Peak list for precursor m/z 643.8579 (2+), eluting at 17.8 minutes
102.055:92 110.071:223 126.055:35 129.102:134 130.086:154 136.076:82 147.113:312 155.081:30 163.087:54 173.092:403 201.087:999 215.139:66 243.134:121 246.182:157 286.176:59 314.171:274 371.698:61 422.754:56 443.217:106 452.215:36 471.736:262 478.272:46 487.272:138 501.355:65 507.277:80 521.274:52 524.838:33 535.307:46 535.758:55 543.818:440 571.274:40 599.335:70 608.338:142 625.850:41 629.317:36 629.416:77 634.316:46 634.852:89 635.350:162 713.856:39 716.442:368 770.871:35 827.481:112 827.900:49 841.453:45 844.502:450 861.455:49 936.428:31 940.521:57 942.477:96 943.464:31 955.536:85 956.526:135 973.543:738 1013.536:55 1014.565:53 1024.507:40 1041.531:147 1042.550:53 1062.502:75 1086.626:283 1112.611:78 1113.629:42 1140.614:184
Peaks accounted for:
y1	147.113
y2	246.182
y4	501.355
y5	629.416
y6	716.442
y7	844.502
y7++	422.754
y8	973.543
y8++	487.272
y9	1086.626
y9++	543.818
y10++	608.338
b2	201.087
b3	314.171
b4	443.217
b5	571.274
b8	942.477
b8++	471.736
b9	1041.531
b9++	521.274
b10	1140.614
y1-H2O	129.102
y1-NH3	130.086
y7-NH3	827.481
y8-H2O	955.536
y8-NH3	956.526
y8-H2O++	478.272
y9-NH3++	535.307
y10-H2O++	599.335
b9-NH3	1024.507
a2	173.092
a3	286.176
a9	1013.536
a10	1112.611
precursor-H2O++	634.852
precursor-NH3++	635.350
internal-EI-CO	215.139
internal-EI	243.134
imm. E	102.055
First choice: AEIEQSQRVVK [0.99]
PTMs: none
Precursor error: +1.7 ppm
Explained intensity: 84%
Backbone bonds with an ion: 10 of 10
From protein: Ras-related protein Rab-28 (RAB28, P51157)
Position in protein: 185-195
Precursor neutral mass: 1285.701 Da

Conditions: Taxonomy: Homo sapiens. The digestion used trypsin. The peptide ions were fragmented by HCD.